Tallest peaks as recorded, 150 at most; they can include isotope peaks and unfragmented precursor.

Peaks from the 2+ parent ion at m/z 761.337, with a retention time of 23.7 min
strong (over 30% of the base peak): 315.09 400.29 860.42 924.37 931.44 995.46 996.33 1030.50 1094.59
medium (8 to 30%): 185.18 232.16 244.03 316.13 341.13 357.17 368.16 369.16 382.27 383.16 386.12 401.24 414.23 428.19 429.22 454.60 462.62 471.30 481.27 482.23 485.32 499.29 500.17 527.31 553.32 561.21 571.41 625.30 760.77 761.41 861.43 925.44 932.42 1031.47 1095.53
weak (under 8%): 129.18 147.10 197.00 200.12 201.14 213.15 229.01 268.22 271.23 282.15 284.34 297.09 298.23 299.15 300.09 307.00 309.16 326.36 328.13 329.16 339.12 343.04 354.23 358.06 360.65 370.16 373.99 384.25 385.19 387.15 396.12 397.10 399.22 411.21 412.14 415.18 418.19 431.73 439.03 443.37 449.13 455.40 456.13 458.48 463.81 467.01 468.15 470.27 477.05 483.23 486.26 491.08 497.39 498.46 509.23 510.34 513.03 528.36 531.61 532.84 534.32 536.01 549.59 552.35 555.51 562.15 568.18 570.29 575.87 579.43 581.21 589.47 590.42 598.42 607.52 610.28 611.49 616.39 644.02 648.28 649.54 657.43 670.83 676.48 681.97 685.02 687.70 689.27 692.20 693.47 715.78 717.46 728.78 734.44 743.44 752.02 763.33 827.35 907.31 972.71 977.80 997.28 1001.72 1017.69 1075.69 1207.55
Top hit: AGADIVAPSDMM(ox)DGR [low, 50%] or AGADIVAPSDM(ox)MDGR [low, 45%]
Matched peaks, taking the likeliest candidate: 232.16 y2+ | 625.30 y5+ | 827.35 y7+ | 414.23 y7++ | 924.37 y8+ | 462.62 y8++ | 995.46 y9+ | 1094.59 y10+ | 1207.55 y11+ | 129.18 b2+ | 200.12 b3+ | 315.09 b4+ | 428.19 b5+ | 527.31 b6+ | 598.42 b7+ | 329.16 y3-H2O+ | 907.31 y8-NH3+ | 297.09 b4-H2O+ | 509.23 b6-H2O+ | 400.29 a5+ | 499.29 a6+ | 429.22 b5+ iso1 | 528.36 b6+ iso1 | 925.44 y8+ iso1 | 996.33 y9+ iso1 | 1095.53 y10+ iso1

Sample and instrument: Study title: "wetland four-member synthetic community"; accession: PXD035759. Conditions of this sample: organism: Ruminiclostridium cellulolyticum + Desulfovibrio vulgaris + Methanospirillum hungatei + Methanosaeta concilii; strain: H10 + Hildenborough + JF-1 + GP6; material: cells (quad-culture cell pellet); medium: modified VM medium with 10 g/L cellulose. Digestion: trypsin. Fragmentation by HCD; spectra measured on LTQ Orbitrap Elite. Fragment tolerance: 0.5 m/z.